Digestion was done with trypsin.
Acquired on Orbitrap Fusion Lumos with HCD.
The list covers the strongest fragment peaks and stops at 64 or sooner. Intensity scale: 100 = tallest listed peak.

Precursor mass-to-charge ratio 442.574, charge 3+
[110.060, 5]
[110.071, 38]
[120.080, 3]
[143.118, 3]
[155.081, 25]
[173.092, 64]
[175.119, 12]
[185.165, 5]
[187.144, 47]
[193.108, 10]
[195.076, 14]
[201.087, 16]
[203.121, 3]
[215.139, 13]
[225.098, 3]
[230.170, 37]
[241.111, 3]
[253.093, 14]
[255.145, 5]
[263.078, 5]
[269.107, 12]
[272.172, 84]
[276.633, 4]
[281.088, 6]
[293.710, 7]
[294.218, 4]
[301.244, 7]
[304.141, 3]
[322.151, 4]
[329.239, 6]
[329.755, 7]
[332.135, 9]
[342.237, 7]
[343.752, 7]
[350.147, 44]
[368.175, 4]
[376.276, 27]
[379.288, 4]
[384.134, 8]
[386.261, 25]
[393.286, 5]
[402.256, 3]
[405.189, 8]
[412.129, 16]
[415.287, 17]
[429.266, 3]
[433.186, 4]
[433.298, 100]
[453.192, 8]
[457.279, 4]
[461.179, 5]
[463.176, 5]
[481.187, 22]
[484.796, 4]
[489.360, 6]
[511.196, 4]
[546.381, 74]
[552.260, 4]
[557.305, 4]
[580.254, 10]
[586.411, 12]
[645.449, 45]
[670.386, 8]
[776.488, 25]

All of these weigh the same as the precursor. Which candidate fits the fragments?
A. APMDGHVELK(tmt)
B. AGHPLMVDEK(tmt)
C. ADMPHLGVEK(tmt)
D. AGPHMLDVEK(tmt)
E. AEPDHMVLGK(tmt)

Option E, AEPDHMVLGK(tmt).

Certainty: firm
Fragment annotation:
110.071 → imm. H
173.092 → a2+
201.087 → b2+
225.098 → internal DH-CO
230.170 → intact tag
241.111 → internal HM-CO
253.093 → internal DH
269.107 → internal HM
332.135 → b6-H2O++
350.147 → internal PDH
368.175 → internal HMV
376.276 → y1+
384.134 → internal DHM
415.287 → y2-H2O+
433.298 → y2+
457.279 → y6++
481.187 → internal PDHM
546.381 → y3+
580.254 → internal PDHMV
645.449 → y4+
776.488 → y5+